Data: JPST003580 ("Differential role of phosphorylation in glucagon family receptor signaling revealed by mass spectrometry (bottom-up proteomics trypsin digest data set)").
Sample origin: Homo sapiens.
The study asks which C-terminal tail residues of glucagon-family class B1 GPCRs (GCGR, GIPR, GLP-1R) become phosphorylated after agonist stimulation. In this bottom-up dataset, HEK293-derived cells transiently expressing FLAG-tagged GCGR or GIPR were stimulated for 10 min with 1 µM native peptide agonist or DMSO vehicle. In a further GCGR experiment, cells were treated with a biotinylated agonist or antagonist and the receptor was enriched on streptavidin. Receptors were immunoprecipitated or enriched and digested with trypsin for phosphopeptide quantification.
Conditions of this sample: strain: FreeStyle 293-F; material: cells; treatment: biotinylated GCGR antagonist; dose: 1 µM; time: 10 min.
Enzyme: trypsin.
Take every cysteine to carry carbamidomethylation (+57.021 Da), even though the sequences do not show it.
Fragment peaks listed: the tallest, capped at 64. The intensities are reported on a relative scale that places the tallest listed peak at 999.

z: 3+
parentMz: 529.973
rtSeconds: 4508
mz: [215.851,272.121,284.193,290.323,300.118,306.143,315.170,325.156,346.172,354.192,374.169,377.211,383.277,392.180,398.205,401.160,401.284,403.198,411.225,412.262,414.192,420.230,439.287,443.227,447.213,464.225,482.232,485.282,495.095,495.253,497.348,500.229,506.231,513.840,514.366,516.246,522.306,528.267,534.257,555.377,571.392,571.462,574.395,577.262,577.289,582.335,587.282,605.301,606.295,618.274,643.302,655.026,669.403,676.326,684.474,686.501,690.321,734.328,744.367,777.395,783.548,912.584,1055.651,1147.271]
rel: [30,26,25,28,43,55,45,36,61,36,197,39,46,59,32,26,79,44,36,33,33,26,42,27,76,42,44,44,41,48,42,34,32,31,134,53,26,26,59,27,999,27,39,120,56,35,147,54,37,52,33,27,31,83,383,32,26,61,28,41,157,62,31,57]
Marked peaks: y3 401.284, y4 514.366, y5 571.392, y6 684.474, y7 783.548, y8 912.584, b3 392.180, b5 534.257, b6 605.301, b7 676.326, y3-18 383.277, y4-17 497.348, b3-18 374.169, b5-18 516.246, b6-18 587.282, int(AAE) 272.121, int(LGL) 284.193, int(YAA) 306.143
Match: EVYAAAAEVLGLILR (prob. 99%)
Modified residues: none | Chemical formula: C73H122N18O21 | Theoretical neutral mass: 1586.9032 Da | Share of listed intensity explained: 59% | Bonds covered: 9 of 14 | From protein: DNA-dependent protein kinase catalytic subunit (PRKDC, P78527) | Position in protein: 2314-2328 | Taxon: Homo sapiens | Precursor neutral mass: 1586.897 Da | Order taken from the database: E1-Y3, I13-R15